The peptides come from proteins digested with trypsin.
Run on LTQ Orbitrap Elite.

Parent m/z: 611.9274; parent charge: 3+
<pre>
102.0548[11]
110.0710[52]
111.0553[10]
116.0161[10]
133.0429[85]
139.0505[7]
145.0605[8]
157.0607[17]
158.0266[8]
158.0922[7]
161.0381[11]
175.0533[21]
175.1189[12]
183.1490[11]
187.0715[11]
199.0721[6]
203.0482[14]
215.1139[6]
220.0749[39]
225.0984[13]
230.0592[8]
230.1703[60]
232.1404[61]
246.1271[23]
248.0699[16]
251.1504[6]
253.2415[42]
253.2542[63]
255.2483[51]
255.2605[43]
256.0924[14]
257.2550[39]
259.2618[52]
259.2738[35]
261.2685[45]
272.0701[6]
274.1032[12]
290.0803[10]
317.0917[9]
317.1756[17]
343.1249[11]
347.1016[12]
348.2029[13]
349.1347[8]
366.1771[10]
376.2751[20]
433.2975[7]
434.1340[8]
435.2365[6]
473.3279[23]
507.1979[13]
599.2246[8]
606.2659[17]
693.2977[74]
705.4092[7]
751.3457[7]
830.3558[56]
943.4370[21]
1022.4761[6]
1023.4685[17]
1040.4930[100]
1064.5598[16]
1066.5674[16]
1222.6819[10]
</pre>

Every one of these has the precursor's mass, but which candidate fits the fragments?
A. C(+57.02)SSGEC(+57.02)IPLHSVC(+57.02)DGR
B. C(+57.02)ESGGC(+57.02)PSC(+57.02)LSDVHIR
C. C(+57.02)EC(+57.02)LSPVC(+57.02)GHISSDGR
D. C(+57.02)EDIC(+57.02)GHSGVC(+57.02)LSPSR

Option A.

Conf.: 99%
Peak assignments: 102.0548 imm(E), 110.0710 imm(H), 133.0429 a1, 145.0605 SG internal, 158.0922 y1-NH3, 175.1189 y1, 187.0715 GE internal, 215.1139 y2-NH3, 220.0749 a2, 225.0984 HS internal, 230.0592 b2-H2O, 232.1404 y2, 248.0699 b2, 251.1504 LH internal, 256.0924 SGE-H2O internal, 272.0701 EC(+57.02)-H2O internal, 274.1032 SGE internal, 290.0803 EC(+57.02) internal, 317.0917 b3-H2O, 347.1016 GEC(+57.02) internal, 348.2029 PLH internal, 434.1340 SGEC(+57.02) internal, 435.2365 PLHS internal, 507.1979 y4, 606.2659 y5, 693.2977 y6, 830.3558 y7, 943.4370 y8, 1022.4761 y9-H2O, 1023.4685 y9-NH3, 1040.4930 y9